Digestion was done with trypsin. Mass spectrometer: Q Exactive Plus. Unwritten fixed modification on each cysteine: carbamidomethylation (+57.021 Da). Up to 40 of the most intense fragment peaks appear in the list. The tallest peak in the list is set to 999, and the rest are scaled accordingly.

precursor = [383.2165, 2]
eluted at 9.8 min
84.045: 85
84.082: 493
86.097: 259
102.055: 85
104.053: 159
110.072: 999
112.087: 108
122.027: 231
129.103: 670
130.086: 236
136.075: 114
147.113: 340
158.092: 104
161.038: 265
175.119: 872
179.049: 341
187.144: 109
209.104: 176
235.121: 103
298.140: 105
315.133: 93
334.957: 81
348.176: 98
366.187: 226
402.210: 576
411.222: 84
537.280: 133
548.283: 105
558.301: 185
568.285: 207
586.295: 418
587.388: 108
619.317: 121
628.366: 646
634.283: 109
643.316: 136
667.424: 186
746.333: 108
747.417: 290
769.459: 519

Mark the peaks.
y1+ +K at 147.113; y6+ at 628.366; b2+ +HP at 235.121; b5+ +EAL at 548.283; b6+ +A at 619.317; y1-H2O+ at 129.103; y1-NH3+ at 130.086; PEA internal at 298.140; PEAL internal at 411.222; imm(E-H2O) at 84.045; imm(K-NH3) at 84.082; imm(L/I) at 86.097; imm(E) at 102.055; imm(H) at 110.072

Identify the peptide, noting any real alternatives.
1. HPEALAK (high)

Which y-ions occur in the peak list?
y1 and y6.

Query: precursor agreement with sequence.
Calculated m/z 383.2163 implies an error of +0.5 ppm.

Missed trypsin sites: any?
Missed sites: 0.